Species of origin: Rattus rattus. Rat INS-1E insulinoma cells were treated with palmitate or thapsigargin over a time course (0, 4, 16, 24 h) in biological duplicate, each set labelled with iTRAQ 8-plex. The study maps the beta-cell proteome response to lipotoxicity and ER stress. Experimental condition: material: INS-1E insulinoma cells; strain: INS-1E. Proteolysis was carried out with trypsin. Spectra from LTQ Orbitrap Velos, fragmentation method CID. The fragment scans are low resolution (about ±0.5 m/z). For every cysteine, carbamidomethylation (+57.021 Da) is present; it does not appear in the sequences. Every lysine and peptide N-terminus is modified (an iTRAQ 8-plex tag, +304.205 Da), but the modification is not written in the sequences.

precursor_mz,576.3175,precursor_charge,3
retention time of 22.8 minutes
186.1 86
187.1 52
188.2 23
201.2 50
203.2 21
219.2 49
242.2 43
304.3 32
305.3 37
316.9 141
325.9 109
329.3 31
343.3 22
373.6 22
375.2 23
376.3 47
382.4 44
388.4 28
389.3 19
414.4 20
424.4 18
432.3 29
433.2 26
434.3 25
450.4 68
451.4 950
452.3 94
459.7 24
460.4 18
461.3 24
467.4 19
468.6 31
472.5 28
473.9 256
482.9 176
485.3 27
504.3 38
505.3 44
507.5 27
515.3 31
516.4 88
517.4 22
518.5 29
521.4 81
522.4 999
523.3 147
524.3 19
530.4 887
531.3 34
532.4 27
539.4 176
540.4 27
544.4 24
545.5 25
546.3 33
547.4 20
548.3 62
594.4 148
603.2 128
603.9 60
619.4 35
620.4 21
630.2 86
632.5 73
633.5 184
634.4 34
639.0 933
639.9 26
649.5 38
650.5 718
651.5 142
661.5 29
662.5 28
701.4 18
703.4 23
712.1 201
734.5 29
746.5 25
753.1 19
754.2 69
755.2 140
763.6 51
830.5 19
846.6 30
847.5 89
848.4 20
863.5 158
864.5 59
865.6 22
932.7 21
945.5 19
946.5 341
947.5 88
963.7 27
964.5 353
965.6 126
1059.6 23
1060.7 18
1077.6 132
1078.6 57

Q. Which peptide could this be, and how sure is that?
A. AENDETLQAK (confidence 0.99)

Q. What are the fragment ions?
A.
325.9	y3 2+
376.3	b1
451.4	y1
452.3	y1 iso1
473.9	b6-H2O 2+
482.9	b6 2+
522.4	y2
523.3	y2 iso1
530.4	b7-H2O 2+
539.4	b7 2+
594.4	b8-H2O 2+
619.4	b3
630.2	b9-H2O 2+
632.5	y3-H2O
633.5	y3-NH3
634.4	y3-NH3 iso1
639.0	b9 2+
650.5	y3
651.5	y3 iso1
734.5	b4
746.5	y4-NH3
763.6	y4
863.5	b5
946.5	b6-H2O
947.5	b6-H2O iso1
964.5	b6
965.6	b6 iso1
1059.6	b7-H2O
1060.7	b7-H2O iso1
1077.6	b7
1078.6	b7 iso1

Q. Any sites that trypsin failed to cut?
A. No site was missed.

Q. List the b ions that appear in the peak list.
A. b1, b3, b4, b5, b6, b7 and b9.